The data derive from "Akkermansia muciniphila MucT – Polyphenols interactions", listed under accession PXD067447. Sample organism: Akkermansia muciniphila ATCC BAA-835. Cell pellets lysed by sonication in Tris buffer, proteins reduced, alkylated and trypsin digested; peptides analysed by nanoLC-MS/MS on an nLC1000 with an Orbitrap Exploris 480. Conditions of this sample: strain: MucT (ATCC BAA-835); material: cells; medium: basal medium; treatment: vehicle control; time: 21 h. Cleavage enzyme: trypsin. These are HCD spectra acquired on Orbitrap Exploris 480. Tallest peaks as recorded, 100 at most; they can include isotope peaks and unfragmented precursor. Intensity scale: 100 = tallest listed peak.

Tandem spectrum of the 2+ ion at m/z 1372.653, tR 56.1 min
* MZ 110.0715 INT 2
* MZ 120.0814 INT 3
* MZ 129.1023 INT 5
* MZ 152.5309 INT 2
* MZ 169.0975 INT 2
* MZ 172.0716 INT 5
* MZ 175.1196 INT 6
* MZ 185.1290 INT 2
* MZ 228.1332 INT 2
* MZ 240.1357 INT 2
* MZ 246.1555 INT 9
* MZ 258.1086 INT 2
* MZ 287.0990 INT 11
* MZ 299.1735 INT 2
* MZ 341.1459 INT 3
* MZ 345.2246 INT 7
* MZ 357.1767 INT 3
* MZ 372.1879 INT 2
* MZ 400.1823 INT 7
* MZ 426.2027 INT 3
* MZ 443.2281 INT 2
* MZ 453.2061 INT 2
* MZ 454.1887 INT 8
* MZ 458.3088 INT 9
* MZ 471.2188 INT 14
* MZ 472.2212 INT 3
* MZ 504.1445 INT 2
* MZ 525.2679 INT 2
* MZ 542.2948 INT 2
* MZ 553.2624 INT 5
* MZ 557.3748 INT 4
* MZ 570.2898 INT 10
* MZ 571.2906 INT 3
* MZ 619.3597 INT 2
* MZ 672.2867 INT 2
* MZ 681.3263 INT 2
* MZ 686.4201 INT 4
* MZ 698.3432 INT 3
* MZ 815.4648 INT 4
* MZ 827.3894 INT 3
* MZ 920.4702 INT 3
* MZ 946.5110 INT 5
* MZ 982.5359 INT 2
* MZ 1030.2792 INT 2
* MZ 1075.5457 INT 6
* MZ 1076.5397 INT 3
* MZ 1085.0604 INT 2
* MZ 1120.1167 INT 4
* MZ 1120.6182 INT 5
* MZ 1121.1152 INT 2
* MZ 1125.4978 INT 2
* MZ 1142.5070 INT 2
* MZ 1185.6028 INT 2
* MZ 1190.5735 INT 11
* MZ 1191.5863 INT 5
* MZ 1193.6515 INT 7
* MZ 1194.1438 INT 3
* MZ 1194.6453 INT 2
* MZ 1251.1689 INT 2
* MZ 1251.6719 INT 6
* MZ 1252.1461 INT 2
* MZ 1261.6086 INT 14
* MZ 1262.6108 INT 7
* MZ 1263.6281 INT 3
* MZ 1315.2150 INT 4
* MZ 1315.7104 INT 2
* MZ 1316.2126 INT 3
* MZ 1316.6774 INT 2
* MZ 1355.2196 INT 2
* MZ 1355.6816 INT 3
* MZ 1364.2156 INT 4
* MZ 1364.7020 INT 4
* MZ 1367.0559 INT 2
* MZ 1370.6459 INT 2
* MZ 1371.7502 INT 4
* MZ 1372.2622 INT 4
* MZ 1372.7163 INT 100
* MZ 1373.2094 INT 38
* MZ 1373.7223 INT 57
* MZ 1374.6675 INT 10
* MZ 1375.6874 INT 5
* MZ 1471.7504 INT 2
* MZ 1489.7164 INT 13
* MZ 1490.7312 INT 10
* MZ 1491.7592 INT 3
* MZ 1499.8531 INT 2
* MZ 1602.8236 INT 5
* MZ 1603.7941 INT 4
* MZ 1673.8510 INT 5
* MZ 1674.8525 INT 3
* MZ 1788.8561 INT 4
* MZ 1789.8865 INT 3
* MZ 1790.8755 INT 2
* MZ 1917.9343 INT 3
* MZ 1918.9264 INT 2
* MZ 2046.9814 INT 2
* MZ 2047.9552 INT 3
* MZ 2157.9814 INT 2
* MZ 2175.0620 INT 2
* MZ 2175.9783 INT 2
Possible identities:
- NGDIAVQEEDALDLADEMEEVLVAR [99%]
Modified residues: none
Molecular formula: C114H186N30O46S
Theoretical neutral mass: 2743.2858 Da
Explained intensity: 41%
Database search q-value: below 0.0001
Protein: Polyphosphate kinase (ppk, B2UQN5)
Residues: 224-248
Peaks accounted for: y1 175.12 | y2 246.16 | y3 345.22 | y4 458.31 | y5 557.37 | y6 686.42 | y7 815.46 | y8 946.51 | y9 1075.55 | y10 1190.57 | y11 1261.61 | y13 1489.72 | y14 1602.82 | y15 1673.85 | y16 1788.86 | y17 1917.93 | y18 2046.98 | b2 172.07 | b3 287.10 | b4 400.18 | b5 471.22 | b6 570.29 | b7 698.34 | b8 827.39 | b11 1142.51 | y19-NH3 2157.98 | b5-H2O 453.21 | b5-NH3 454.19 | b6-NH3 553.26 | b7-NH3 681.33 | a4 372.19 | a5 443.23 | a6 542.29 | internal-IA 185.13 | internal-VQ 228.13 | internal-QE 258.11 | internal-AVQ 299.17 | internal-VQE 357.18 | b5 M+1 472.22 | b6 M+1 571.29 | y9 M+1 1076.54 | y10 M+1 1191.59 | y11 M+1 1262.61 | y13 M+1 1490.73 | y15 M+1 1674.85 | y17 M+1 1918.93